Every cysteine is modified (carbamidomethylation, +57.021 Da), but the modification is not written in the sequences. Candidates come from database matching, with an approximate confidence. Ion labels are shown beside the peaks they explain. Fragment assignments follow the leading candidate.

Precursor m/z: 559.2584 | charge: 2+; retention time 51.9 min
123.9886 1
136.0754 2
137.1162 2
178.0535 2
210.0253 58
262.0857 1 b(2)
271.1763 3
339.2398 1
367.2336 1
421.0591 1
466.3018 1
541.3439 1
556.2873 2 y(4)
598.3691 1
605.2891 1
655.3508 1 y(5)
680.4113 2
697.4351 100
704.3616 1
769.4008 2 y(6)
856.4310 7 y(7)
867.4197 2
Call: TCSNVNWAR[+10.0083] [strong]
Monoisotopic mass: 1116.5010 Da
Explained intensity: 7%
Bonds covered: 4 of 8
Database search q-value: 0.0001
From protein: Zinc finger Ran-binding domain-containing protein 2 (ZRANB2, O95218)
Location: 73-81
Neutral mass: 1116.502 Da
Residues the ladder does not order: T1-C2, N6-R9

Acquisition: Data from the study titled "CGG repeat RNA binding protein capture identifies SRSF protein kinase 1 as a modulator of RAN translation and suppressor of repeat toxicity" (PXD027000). organism=Homo sapiens. Triplex SILAC HEK293T, PP7-tagged RNA baits captured with PCP-3xFLAG on M2 FLAG beads; on-bead DTT reduction and trypsin digestion; 50 cm PepMap C18 nano-LC, 180 min gradient; Orbitrap Fusion. Conditions of this sample: strain: HEK293T; material: cells; extract: FLAG pull-down of PP7-tagged RNA. Enzymatic digestion was performed using trypsin. Acquisition: HCD on Orbitrap Fusion.